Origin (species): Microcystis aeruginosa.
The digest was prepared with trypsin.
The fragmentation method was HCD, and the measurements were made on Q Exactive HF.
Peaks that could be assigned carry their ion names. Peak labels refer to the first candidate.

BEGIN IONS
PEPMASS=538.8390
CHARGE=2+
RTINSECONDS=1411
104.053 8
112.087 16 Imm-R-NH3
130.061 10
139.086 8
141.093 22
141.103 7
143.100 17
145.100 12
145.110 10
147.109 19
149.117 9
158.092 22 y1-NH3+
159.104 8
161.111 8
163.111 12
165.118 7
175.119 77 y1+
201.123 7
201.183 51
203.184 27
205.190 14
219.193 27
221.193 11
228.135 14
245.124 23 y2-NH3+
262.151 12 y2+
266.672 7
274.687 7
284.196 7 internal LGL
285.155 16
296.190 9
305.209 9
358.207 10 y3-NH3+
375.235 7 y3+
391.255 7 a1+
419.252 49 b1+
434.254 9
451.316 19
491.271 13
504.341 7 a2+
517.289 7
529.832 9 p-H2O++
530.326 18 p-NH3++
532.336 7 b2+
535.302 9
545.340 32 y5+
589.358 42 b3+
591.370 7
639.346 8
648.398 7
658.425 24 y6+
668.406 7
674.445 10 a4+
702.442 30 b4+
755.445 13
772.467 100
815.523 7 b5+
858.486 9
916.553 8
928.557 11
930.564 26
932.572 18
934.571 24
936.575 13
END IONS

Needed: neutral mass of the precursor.
The neutral mass is 1075.663 Da, from (m/z − 1.00728) × 2.

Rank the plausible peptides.
[iTRAQ8plex]-NLGLLSR (0.98)

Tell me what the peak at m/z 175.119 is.
m/z 175.119 is assigned as y1+, that is, the last residue (R), charge 1+.

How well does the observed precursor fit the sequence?
Calculated m/z: 538.8401; error: -2.0 ppm.

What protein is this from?
Ribosome-binding ATPase YchF (ychF, B0JHK9), residues 192 to 198.